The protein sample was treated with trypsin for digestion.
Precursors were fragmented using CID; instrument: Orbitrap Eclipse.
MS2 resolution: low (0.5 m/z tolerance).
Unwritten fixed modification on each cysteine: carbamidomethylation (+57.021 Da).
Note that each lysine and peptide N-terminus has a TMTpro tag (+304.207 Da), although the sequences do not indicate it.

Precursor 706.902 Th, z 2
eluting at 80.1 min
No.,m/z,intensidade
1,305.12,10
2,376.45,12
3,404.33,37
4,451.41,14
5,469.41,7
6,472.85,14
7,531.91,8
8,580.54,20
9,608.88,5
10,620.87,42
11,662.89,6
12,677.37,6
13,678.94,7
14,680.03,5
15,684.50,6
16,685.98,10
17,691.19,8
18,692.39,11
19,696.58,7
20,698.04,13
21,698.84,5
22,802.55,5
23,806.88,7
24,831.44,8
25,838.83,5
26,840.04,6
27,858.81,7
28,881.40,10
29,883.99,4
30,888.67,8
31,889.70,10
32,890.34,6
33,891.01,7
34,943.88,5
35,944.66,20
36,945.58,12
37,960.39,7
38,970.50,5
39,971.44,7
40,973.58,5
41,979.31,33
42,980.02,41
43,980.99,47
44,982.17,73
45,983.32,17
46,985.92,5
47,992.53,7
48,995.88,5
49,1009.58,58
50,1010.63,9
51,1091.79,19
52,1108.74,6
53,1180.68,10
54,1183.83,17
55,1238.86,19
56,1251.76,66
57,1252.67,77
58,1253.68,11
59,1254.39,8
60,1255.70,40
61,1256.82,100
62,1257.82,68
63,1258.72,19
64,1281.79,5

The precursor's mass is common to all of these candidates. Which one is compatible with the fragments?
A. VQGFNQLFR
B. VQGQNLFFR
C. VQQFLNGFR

B fits best.

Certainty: firm
Ions assigned: y2-NH3 (305.12); a1 (376.45); b1 (404.33); y3-H2O (451.41); y3 (469.41); y5 (696.58); prec-H2O²⁺ (698.04); b5 (831.44); y7 (881.40); b6 (944.66); b6 13C (945.58); y8-NH3 (992.53); y8 (1009.58); y8 13C (1010.63); b7 (1091.79); b8 (1238.86)